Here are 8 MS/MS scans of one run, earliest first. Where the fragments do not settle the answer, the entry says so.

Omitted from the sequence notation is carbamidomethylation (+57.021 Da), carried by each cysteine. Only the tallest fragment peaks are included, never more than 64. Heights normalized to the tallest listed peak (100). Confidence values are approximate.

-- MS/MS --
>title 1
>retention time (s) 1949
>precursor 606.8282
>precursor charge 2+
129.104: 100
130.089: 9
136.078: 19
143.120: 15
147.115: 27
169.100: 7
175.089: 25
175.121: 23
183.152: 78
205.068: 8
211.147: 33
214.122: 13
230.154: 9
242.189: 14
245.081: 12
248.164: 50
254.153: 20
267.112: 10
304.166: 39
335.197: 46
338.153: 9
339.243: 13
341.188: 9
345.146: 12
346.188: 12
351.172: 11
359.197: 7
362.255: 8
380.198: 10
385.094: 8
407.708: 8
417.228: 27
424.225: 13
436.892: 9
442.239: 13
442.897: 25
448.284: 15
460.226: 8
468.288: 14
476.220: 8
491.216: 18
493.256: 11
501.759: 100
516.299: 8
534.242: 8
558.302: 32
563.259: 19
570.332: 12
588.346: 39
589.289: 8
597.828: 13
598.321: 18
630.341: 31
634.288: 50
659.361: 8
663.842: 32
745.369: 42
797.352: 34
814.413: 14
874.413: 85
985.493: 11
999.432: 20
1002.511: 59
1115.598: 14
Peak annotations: 175.121 = y1, 183.152 = a2, 211.147 = b2, 339.243 = b3, 346.188 = y3, 417.228 = y4, 468.288 = b4, 501.759 = y9^2, 516.299 = y5, 558.302 = y10^2, 597.828 = precursor-H2O^2, 598.321 = precursor-NH3^2, 630.341 = y6, 745.369 = y7, 874.413 = y8, 985.493 = y9-NH3, 1002.511 = y9, 1115.598 = y10
Interpretation: PLKEDNVAGNR
Reliability: almost certain, 99%

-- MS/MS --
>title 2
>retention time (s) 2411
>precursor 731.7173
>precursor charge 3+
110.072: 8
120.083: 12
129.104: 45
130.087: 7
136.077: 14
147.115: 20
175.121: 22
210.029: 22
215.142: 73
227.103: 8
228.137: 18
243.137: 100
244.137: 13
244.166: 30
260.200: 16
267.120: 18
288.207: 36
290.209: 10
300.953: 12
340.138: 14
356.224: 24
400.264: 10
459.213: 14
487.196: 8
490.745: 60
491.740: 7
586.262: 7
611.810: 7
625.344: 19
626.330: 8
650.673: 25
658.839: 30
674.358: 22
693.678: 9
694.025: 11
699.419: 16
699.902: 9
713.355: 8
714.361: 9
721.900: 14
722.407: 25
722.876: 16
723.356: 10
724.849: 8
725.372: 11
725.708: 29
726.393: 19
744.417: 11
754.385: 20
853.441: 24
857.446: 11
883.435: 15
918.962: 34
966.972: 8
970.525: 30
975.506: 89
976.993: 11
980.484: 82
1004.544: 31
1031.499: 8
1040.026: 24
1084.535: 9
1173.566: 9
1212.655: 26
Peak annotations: 136.077 = imm Y, 175.121 = y1, 215.142 = a2, 243.137 = b2, 356.224 = b3, 490.745 = y8^2, 611.810 = y10^2, 625.344 = y5, 650.673 = y16^3, 725.372 = precursor-H2O^3, 725.708 = precursor-NH3^3, 744.417 = b6, 754.385 = y6, 853.441 = y14^2, 883.435 = y7, 918.962 = y15^2, 970.525 = b8, 975.506 = y16^2, 980.484 = y8, 1040.026 = y17^2, 1212.655 = b10
Interpretation: LELMTRPENKPEESSLYR via the M+1 peak
Reliability: almost certain, 99%

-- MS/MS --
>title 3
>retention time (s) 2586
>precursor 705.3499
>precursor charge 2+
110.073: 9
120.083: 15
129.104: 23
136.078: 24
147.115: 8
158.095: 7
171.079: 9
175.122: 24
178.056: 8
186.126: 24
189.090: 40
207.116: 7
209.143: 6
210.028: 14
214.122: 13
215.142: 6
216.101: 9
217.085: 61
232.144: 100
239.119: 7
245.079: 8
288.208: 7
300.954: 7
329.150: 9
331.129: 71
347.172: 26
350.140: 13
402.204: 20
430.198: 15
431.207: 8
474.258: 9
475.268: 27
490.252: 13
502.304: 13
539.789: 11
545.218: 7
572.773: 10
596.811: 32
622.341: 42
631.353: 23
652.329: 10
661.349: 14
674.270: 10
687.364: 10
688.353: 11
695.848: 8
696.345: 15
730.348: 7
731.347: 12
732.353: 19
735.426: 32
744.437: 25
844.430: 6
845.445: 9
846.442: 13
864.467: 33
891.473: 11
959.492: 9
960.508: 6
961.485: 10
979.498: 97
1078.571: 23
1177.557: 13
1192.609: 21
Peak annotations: 120.083 = imm F, 158.095 = y1-NH3, 175.122 = y1, 186.126 = internal NV-CO, 189.090 = a2, 214.122 = internal NV, 217.085 = b2, 232.144 = y2, 245.079 = internal DE, 329.150 = internal NVD, 331.129 = b3, 347.172 = y3, 402.204 = a4, 430.198 = b4, 475.268 = y4, 490.252 = y8^2, 539.789 = y9^2, 596.811 = y10^2, 622.341 = y5, 652.329 = y11-H2O^2, 674.270 = b6, 695.848 = precursor-H2O^2, 696.345 = precursor-H2O^2 isotope, 735.426 = y6, 864.467 = y7, 961.485 = y8-H2O, 979.498 = y8, 1078.571 = y9, 1177.557 = b10, 1192.609 = y10
Interpretation: SENVDELFKDGR via the M+1 peak
Reliability: almost certain, 99%

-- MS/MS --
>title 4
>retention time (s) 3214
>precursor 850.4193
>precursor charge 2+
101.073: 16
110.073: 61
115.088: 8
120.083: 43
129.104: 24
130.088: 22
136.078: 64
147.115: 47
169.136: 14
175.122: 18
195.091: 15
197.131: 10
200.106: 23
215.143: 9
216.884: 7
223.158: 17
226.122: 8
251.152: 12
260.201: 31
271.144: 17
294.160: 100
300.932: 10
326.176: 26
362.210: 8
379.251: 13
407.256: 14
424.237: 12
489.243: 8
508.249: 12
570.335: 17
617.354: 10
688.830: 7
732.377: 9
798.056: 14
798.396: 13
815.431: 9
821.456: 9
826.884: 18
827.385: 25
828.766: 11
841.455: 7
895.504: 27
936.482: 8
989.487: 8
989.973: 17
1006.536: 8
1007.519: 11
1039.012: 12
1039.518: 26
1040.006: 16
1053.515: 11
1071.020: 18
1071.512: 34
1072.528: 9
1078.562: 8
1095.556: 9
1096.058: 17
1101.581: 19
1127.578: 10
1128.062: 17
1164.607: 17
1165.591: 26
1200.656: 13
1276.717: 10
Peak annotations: 120.083 = imm F, 129.104 = y1-H2O, 130.088 = y1-NH3, 136.078 = imm Y, 147.115 = y1, 260.201 = y2, 617.354 = y5, 821.456 = y7, 936.482 = y8, 1007.519 = y9, 1078.562 = y10, 1165.591 = y11
Interpretation: YSNGISAAN[Deamidated]GFDIEIK
Reliability: almost certain, 98%

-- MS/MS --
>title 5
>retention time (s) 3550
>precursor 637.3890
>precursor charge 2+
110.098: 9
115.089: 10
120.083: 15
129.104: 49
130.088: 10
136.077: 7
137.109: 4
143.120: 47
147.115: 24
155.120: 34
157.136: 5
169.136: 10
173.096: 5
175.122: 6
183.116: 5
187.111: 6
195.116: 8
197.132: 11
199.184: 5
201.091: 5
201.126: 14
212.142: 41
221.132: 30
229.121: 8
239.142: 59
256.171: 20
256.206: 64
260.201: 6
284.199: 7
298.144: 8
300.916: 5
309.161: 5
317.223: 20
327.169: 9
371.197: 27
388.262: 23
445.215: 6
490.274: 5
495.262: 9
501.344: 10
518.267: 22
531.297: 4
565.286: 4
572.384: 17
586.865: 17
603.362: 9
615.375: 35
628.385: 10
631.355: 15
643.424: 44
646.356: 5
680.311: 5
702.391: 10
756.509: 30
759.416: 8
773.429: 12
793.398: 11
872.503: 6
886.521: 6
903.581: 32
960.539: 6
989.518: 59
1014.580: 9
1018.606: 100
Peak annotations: 120.083 = imm F, 129.104 = y1-H2O, 130.088 = y1-NH3, 147.115 = y1, 239.142 = b2-NH3, 256.171 = b2, 260.201 = y2, 317.223 = y3, 371.197 = b3, 388.262 = y4, 490.274 = a4, 501.344 = y5, 518.267 = b4, 572.384 = y6, 603.362 = a5, 628.385 = precursor-H2O^2, 631.355 = b5, 643.424 = y7, 702.391 = b6, 756.509 = y8, 773.429 = b7, 886.521 = b8, 903.581 = y9, 1014.580 = b10, 1018.606 = y10
Interpretation: [Delta:H(2)C(2)]-TKDFIAALAGLK
Reliability: highly likely, 85%
Other candidates: something unlisted (less likely, 15%)

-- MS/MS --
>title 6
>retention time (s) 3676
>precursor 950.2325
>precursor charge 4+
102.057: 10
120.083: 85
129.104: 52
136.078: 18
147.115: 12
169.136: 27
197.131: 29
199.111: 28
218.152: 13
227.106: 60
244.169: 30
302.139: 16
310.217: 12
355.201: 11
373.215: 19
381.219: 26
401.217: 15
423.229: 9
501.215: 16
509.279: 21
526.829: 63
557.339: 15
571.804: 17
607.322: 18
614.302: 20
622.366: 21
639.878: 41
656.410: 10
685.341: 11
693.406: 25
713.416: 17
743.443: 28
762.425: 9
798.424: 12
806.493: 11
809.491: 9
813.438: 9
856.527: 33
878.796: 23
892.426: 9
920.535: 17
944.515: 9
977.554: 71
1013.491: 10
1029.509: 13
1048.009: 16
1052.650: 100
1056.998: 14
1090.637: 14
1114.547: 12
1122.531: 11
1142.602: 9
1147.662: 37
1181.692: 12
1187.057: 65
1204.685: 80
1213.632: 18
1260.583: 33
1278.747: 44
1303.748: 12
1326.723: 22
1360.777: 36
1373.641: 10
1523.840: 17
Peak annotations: 102.057 = imm E, 120.083 = imm F, 129.104 = y1-H2O, 147.115 = y1, 244.169 = y2, 310.217 = internal PVI, 355.201 = y3-H2O, 373.215 = y3, 423.229 = internal PEPV, 526.829 = y10^2, 557.339 = y5, 639.878 = y12^2, 656.410 = y6, 713.416 = y13^2, 743.443 = y7, 856.527 = y8, 892.426 = b16^2, 1013.491 = b18^2, 1048.009 = b19-H2O^2, 1052.650 = y10, 1056.998 = b19^2, 1122.531 = b20^2, 1181.692 = y11, 1187.057 = b21^2, 1260.583 = b22^2, 1278.747 = y12, 1373.641 = b24^2
Interpretation: N[Deamidated]TTTGDTLCDEKHPVILESMEFPEPVISVAIEPK
Reliability: more likely than not, 65%
Other candidates: something unlisted (less likely, 35%)

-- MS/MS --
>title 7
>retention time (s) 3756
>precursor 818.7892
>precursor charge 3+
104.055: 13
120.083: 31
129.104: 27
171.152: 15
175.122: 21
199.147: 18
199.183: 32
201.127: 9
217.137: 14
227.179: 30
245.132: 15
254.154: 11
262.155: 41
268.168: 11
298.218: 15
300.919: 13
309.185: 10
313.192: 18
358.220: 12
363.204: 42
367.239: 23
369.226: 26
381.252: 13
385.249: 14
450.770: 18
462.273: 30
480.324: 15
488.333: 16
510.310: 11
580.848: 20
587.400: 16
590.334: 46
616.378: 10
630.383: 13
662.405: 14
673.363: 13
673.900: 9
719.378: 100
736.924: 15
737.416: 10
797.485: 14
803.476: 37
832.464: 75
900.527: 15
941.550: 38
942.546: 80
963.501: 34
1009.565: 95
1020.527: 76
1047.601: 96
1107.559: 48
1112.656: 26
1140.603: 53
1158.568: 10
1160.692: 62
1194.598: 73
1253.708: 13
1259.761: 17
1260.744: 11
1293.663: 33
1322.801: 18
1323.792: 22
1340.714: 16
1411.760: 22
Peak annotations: 104.055 = imm M, 120.083 = imm F, 175.122 = y1, 201.127 = internal VT, 217.137 = internal PF-CO, 245.132 = internal PF, 262.155 = y2, 358.220 = b3-NH3, 363.204 = y3, 450.770 = b8^2, 462.273 = y4, 488.333 = b4, 580.848 = b10^2, 587.400 = b5, 590.334 = y5, 630.383 = b11^2, 673.900 = b12^2, 719.378 = y6, 736.924 = b14-H2O^2, 737.416 = b14-NH3^2, 803.476 = b7, 832.464 = y7, 900.527 = b8, 963.501 = y8, 1020.527 = y9, 1047.601 = b9, 1107.559 = y10, 1160.692 = b10, 1194.598 = y11, 1259.761 = b11, 1293.663 = y12
Interpretation: KVFIVTDPFIVSSGMIEQVTSR via the M+1 peak
Reliability: almost certain, 99%

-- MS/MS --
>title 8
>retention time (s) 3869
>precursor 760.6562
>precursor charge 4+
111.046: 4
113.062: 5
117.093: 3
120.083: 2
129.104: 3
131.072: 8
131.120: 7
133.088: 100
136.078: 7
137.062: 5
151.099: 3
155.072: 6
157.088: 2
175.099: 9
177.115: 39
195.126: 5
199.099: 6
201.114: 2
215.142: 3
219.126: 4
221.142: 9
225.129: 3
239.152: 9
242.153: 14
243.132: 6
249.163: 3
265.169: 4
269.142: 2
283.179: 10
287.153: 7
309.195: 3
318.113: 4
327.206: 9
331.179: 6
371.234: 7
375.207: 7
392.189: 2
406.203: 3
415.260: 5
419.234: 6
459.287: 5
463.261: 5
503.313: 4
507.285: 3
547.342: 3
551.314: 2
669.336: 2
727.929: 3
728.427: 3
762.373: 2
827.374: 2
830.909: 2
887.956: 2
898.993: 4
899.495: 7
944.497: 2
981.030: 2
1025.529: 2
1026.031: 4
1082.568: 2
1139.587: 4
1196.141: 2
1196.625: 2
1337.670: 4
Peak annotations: 136.078 = imm Y, 225.129 = b2-NH3, 242.153 = b2, 669.336 = y11^2, 762.373 = y12^2, 827.374 = y6, 830.909 = y13^2, 899.495 = b14^2, 1025.529 = y16^2, 1026.031 = y16^2 isotope, 1139.587 = y18^2, 1196.141 = y19^2, 1337.670 = y11
Interpretation: LQLEYIDLYLIHWPVADKYSDTWR via the M+2 peak
Reliability: highly likely, 90%

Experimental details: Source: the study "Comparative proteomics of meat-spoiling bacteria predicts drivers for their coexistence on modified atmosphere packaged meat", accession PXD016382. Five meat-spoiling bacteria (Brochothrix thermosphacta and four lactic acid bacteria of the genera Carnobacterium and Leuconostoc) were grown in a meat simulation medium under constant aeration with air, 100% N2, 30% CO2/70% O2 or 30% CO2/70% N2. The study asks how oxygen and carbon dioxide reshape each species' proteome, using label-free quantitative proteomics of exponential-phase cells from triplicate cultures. Recorded for this sample: material: bacterial cells; medium: meat simulation medium; time: exponential growth phase. The enzyme used for digestion was trypsin. Spectra were acquired by HCD fragmentation; the instrument was Q Exactive HF-X.